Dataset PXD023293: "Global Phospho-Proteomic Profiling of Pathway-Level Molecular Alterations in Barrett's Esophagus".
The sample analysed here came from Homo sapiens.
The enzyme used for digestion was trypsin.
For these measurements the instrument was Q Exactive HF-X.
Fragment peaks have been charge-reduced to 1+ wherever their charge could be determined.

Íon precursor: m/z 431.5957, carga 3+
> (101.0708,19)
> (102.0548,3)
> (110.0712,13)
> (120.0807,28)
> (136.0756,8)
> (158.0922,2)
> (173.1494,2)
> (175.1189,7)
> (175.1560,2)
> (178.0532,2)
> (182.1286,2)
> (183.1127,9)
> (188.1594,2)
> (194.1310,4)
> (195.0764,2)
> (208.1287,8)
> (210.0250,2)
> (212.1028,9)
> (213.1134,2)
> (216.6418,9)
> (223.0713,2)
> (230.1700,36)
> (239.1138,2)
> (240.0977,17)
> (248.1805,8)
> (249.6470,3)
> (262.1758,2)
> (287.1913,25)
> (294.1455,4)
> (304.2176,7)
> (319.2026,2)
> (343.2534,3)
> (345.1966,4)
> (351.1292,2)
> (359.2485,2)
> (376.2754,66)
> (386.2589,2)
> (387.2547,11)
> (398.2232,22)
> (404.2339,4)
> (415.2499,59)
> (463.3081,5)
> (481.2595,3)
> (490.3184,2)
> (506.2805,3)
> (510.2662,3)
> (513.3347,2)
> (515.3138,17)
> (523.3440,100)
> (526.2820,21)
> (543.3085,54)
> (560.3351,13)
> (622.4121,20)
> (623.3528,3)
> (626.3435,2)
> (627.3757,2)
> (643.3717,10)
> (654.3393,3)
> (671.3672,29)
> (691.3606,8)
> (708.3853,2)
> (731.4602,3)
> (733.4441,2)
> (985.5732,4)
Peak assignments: 376.2754 y1 +K(tmt), 523.3440 y2 +F, 262.1758 y2 2+, 622.4121 y3 +V, 287.1913 b1 +(tmt)-G, 415.2499 b2 +Q, 543.3085 b3 +Q, 671.3672 b4 +Q, 359.2485 y1-NH3, 733.4441 y4-NH3, 398.2232 b2-NH3, 526.2820 b3-NH3, 654.3393 b4-NH3, 387.2547 a2, 515.3138 a3, 643.3717 a4, 101.0708 imm. Q, 120.0807 imm. F, 230.1700 whole tag
Leading candidate: (tmt)-GQQQVFK(tmt)
Conf.: 0.99
Modifications: a TMT 6/10/11-plex tag on the N-terminus and a TMT 6/10/11-plex tag on K7; Bond coverage: 6 of 6; From protein: Trifunctional enzyme subunit alpha, mitochondrial (HADHA, P40939); Taxon: Homo sapiens; Neutral mass: 1291.765 Da